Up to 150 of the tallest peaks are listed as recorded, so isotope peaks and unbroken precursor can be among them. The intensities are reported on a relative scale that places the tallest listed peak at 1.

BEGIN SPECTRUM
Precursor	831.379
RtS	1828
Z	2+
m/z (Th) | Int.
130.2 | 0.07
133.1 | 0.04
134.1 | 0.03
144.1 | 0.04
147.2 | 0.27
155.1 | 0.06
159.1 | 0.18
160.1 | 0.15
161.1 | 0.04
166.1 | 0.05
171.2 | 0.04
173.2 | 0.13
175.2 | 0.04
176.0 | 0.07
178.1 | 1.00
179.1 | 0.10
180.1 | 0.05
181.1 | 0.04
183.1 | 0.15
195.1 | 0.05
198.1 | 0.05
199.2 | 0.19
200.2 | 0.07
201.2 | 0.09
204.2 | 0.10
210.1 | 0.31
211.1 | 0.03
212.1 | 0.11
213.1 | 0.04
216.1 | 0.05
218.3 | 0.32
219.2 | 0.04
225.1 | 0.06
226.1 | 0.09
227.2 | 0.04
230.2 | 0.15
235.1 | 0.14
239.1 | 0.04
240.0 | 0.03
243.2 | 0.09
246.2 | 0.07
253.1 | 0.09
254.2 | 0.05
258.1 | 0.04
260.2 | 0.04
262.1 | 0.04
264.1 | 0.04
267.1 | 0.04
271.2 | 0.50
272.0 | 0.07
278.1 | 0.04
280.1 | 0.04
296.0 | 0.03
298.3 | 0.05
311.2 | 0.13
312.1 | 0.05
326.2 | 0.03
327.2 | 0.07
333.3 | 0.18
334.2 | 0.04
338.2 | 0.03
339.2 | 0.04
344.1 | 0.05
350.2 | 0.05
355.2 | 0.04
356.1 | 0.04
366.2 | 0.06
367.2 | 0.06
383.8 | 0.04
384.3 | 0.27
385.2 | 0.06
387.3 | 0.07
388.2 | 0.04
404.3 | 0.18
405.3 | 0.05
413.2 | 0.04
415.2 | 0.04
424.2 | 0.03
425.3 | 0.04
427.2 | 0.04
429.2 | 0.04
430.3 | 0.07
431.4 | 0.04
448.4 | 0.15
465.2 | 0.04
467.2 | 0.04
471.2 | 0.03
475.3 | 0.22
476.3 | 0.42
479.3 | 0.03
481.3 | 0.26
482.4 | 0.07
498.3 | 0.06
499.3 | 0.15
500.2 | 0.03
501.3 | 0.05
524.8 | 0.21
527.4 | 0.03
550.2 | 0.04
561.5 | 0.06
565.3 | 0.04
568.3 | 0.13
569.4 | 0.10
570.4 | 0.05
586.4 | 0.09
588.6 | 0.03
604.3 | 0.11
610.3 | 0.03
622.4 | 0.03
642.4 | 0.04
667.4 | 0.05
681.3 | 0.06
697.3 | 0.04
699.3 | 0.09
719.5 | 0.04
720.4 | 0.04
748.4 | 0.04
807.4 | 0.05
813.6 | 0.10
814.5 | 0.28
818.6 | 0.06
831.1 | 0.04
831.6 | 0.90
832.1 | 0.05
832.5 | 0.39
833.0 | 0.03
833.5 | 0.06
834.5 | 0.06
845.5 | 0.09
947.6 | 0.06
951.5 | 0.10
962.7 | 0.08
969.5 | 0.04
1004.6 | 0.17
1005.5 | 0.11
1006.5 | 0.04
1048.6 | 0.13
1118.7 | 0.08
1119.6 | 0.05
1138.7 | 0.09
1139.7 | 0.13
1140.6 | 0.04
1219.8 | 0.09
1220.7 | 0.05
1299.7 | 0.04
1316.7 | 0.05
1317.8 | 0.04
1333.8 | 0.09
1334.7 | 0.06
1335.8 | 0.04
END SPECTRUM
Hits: {"VTQNTNGNNDEAWAK": "near certain"}
Backbone bonds with an ion: 10 of 14; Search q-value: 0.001; Precursor neutral mass: 1660.743 Da; Order not shown by the fragments: V1-T2, N4-T5, G7-N9
Peaks accounted for: 147.2 [y1], 159.1 [imm. W], 173.2 [a2], 183.1 [b2-H2O], 201.2 [b2], 218.3 [y2], 311.2 [b3-H2O], 387.3 [y3-NH3], 404.3 [y3], 405.3 [y3 M+1], 425.3 [b4-H2O], 475.3 [y4], 527.4 [b5-NH3], 586.4 [y5-H2O], 604.3 [y5], 697.3 [b7-H2O], 719.5 [y6], 1004.6 [y9], 1005.5 [y9 M+1], 1118.7 [y10], 1119.6 [y10 M+1], 1333.8 [y12], 1334.7 [y12 M+1]

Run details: The proteins had been digested by trypsin. Acquired with HCD fragmentation. MS2 resolution: low (0.5 m/z tolerance).